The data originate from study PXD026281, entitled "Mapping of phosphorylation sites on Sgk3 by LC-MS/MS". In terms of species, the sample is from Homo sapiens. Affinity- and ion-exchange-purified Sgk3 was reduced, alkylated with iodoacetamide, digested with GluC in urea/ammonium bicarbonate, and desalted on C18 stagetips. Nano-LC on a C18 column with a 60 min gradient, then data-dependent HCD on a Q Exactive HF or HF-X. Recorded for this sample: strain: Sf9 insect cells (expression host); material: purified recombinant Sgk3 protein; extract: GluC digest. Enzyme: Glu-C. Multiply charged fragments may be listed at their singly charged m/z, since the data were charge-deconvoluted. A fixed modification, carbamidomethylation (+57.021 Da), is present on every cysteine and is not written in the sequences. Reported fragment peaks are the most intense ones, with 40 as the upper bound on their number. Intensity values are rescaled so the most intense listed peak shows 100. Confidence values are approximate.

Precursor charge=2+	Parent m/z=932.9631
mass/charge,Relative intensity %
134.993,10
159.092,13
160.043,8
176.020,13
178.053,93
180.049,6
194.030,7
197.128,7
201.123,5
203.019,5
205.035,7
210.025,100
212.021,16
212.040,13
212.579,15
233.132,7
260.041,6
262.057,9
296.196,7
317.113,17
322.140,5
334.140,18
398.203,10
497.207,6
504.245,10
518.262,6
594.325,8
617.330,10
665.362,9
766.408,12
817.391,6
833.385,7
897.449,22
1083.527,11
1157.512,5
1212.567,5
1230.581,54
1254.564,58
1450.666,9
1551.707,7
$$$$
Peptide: ITVTGYPGDKPVATMWE (90%)
Modified residues: none
Calculated monoisotopic mass: 1863.9077 Da
Precursor error: +2.1 ppm
Cleavages seen: 5 of 16
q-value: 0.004
Stretches of unproven order: I1-V3, G5-Y6, P7-K10, P11-M15, W16-E17
Identified fragments:
- immonium W, 159.092
- b2-H2O, 197.128
- b3-H2O, 296.196
- int(TGY), 322.140
- y2, 334.140
- int(PGDK), 398.203
- int(PGDKPV), 594.325
- b6-H2O, 617.330
- y7, 833.385
- y11-H2O, 1212.567
- y11, 1230.581
- y13, 1450.666
- y14, 1551.707